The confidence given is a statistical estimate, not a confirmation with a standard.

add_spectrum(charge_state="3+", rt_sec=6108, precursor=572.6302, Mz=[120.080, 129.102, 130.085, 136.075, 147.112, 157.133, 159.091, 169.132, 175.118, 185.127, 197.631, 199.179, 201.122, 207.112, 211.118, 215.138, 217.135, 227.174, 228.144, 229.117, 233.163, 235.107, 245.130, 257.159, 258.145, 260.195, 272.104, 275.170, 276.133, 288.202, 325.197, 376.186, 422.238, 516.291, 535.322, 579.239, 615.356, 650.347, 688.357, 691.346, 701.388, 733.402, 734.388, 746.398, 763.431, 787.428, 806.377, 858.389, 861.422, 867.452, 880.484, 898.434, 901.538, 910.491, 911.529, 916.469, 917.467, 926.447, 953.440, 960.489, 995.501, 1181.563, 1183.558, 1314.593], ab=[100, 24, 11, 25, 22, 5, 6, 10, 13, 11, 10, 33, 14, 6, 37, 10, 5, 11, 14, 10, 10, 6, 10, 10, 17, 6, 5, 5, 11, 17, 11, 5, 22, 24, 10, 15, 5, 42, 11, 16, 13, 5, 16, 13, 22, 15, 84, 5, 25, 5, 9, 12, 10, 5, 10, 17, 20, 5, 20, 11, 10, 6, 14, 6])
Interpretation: ARPPPGDDFIDIFQK, 99%
Chemical formula: C79H118N20O23; Explained intensity: 55%; Bonds covered: 10 of 14; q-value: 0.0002; Species: Mytilus edulis
Annotation:
- 120.080: immonium F
- 129.102: y1-H2O
- 130.085: y1-NH3
- 147.112: y1
- 201.122: int ID-CO
- 211.118: b2-NH3
- 228.144: b2
- 229.117: int ID
- 257.159: y2-H2O
- 258.145: y2-NH3
- 275.170: y2
- 276.133: int FQ
- 325.197: b3
- 376.186: int DFI
- 422.238: y3
- 535.322: y4
- 579.239: int PPPGDD
- 650.347: y5
- 691.346: b7
- 746.398: y6-NH3
- 763.431: y6
- 806.377: b8
- 910.491: y7
- 953.440: b9
- 1181.563: b11

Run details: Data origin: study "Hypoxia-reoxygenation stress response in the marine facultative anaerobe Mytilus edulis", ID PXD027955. The sample was sourced from Mytilus edulis. Recorded for this sample: material: digestive gland mitochondria; extract: phosphoprotein enrichment; treatment: hypoxia-reoxygenation (10 min anoxia, 15 min reoxygenation). Enzyme: trypsin. Acquired on Q Exactive.